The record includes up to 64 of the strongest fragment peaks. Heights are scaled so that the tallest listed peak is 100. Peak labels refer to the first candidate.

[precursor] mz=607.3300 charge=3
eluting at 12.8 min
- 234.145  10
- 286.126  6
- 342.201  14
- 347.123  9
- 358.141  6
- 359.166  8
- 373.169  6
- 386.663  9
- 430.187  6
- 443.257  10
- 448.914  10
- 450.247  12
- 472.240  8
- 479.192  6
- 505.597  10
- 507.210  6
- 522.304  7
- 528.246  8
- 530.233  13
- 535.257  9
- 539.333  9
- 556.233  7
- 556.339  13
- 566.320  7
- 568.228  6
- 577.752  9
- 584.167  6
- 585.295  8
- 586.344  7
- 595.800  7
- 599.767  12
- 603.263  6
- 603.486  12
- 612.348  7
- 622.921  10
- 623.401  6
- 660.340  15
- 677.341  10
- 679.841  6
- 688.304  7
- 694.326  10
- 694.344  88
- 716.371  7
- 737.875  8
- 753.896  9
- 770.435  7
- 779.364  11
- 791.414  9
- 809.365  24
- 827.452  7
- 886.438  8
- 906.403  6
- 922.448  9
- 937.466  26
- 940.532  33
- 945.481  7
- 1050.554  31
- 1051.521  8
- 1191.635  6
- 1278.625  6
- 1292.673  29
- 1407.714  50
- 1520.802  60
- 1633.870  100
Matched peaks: 234.145 y2, 694.344 y6, 809.365 y7, 937.466 y8, 1050.554 y9, 1292.673 y11, 1407.714 y12, 1520.802 y13, 1633.870 y14, 770.435 b7, 612.348 b11^2+, 450.247 y4-H2O, 342.201 int. LLD
Leading candidate: SVLLDEILKDPEHPSK [0.99]
Formula: C81H134N20O27; Monoisotopic mass: 1818.9727 Da; Precursor mass error: -2.5 ppm; Intensity explained: 51%; Cleavages seen: 10 of 15; Protein: WD repeat-containing protein 35 (Wdr35, Q8BND3); Organism: Mus musculus; Observed mass: 1818.968 Da; Stretches of unproven order: S1-V2, E6-I7, E12-P14, S15-K16

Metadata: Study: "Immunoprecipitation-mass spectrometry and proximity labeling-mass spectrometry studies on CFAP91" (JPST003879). The material is from Mus musculus. The study asks which proteins interact with or lie close to the radial spoke 3 protein CFAP91 in mouse testis and sperm. Testis lysates from wild-type mice and from Cfap91 knockout mice rescued with a CFAP91-BioID2-3xFLAG transgene were immunoprecipitated with anti-FLAG. Sperm from the same genotypes were biotin-labelled and streptavidin pull-downs were analysed by LC-MS/MS. Sample details: method: nanoLC-MS/MS, timsTOF Pro. Peptides were produced with trypsin as the protease.